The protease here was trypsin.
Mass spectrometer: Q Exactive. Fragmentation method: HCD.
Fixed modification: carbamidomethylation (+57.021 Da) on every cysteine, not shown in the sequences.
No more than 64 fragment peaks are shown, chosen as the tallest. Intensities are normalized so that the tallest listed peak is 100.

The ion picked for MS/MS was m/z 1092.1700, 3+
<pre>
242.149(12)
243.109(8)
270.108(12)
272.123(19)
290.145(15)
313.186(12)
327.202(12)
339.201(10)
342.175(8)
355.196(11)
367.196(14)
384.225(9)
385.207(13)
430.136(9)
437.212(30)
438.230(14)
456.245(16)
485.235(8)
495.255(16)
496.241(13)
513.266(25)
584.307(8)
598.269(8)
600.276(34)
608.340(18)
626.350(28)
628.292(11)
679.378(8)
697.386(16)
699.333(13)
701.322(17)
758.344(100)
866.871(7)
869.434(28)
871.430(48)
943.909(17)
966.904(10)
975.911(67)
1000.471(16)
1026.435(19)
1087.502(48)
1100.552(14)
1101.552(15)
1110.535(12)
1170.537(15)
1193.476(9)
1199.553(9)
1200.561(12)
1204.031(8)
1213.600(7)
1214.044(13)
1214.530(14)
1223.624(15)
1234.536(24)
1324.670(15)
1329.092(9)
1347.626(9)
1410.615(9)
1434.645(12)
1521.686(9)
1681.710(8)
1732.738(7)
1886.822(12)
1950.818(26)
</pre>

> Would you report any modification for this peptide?
Yes, it has oxidation on M22.

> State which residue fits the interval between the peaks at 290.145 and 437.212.
Observed difference: 147.067. Matching residue: phenylalanine (F). Residue mass: 147.068.

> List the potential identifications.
{"EAALQIAGDPSGITPGDCSSLM[Oxidation]SEIGTYFDR": "99%"}

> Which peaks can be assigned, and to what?
290.145 [y2] | 437.212 [y3] | 600.276 [y4] | 701.322 [y5] | 758.344 [y6] | 871.430 [y7] | 1000.471 [y8] | 1087.502 [y9] | 1234.536 [y10] | 1347.626 [y11] | 1434.645 [y12] | 1521.686 [y13] | 1681.710 [y14] | 1950.818 [y17] | 975.911 [y17^2] | 1026.435 [y18^2] | 272.123 [b3] | 385.207 [b4] | 513.266 [b5] | 626.350 [b6] | 697.386 [b7] | 869.434 [b9] | 1110.535 [b12] | 1223.624 [b13] | 1324.670 [b14] | 1170.537 [y10-CH4SO] | 1732.738 [y15-CH4SO] | 1886.822 [y17-CH4SO] | 943.909 [y17-CH4SO^2] | 966.904 [y17-H2O^2] | 367.196 [b4-H2O] | 495.255 [b5-H2O] | 496.241 [b5-NH3] | 608.340 [b6-H2O] | 679.378 [b7-H2O] | 242.149 [internal LQ] | 270.108 [internal GDP] | 313.186 [internal ALQ] | 355.196 [internal PSGI] | 384.225 [internal AALQ] | 430.136 [internal PGDC] | 456.245 [internal PSGIT]